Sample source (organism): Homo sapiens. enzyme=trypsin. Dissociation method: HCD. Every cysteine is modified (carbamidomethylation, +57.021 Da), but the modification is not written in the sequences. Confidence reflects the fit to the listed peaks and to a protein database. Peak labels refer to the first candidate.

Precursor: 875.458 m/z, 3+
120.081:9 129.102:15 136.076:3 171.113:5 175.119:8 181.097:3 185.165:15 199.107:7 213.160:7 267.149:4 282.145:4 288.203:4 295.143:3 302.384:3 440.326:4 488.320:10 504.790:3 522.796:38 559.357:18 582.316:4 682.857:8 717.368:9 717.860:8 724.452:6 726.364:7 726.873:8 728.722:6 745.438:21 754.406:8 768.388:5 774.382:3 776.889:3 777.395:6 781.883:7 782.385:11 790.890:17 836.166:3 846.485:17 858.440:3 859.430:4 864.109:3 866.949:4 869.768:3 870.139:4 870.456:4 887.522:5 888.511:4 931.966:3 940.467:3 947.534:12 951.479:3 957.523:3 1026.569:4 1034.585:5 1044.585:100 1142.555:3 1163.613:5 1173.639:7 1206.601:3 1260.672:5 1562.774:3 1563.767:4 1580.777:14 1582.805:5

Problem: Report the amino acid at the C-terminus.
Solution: The residue is arginine (R).

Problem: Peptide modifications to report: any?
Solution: No, none to report.

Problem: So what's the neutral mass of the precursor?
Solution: In daltons, 2623.352, from (m/z − 1.00728) × 3.

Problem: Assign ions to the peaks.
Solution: y(1) = 175.119, y(2) = 288.203, y(4) = 488.320, y(5) = 559.357, y(6) = 745.438, y(7) = 846.485, y(8) = 947.534, y(9) = 1044.585, y(9)^2 = 522.796, y(10) = 1173.639, y(11) = 1260.672, y(19)^2 = 1142.555, y(20)^2 = 1206.601, b(2) = 213.160, b(4) = 440.326, b(6) = 724.452, b(7) = 887.522, b(8) = 1034.585, b(9)^2 = 582.316, b(11)^2 = 682.857, b(12)^2 = 726.364, b(13) = 1580.777, b(13)^2 = 790.890, b(16)^2 = 940.467, y(9)-H2O = 1026.569, b(12)-H2O^2 = 717.368, b(12)-NH3^2 = 717.860, b(13)-H2O = 1562.774, b(13)-H2O^2 = 781.883, b(13)-NH3^2 = 782.385, a(2) = 185.165, PT-CO internal = 171.113, PT-H2O internal = 181.097, PT internal = 199.107, immonium F = 120.081, immonium Y = 136.076, b(13)-H2O iso1 = 1563.767

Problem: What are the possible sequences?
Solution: VLKVFHYFESNSEPTTWASIIR
Reliability: 0.99

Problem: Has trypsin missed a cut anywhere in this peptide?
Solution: 1, after K3.

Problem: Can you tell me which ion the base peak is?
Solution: m/z 1044.585 is labelled y(9), which refers to the last 9 residues (PTTWASIIR), charge 1+.

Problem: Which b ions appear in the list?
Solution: b2, b4, b6, b7, b8, b9, b11, b12, b13 and b16.

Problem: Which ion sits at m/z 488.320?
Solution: m/z 488.320 is due to y(4), that is, the last 4 residues (SIIR), charge 1+.